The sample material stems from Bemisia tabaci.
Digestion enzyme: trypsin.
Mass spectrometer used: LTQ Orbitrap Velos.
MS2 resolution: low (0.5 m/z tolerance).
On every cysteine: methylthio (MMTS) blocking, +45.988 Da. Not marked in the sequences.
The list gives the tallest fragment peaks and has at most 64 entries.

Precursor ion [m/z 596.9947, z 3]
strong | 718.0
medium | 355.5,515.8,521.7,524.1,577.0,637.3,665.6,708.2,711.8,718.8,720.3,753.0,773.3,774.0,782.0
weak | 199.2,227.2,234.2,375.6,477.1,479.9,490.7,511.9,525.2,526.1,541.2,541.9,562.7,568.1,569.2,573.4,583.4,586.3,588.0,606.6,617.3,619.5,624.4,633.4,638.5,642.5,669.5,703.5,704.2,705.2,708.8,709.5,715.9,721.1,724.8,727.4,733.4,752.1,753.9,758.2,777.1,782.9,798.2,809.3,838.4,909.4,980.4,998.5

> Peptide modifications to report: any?
The answer is no.

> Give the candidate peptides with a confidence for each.
#1 LLQPTADKITAICSLR (99%)

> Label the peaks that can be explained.
a2	199.2
b2	227.2
y14-H2O³⁺	515.8
y14³⁺	521.7
y4	524.1
y4 iso1	525.2
b10²⁺	541.2
b11²⁺	577.0
b12²⁺	633.4
y5	637.3
y13²⁺	718.0
y14²⁺	782.0
y7	809.3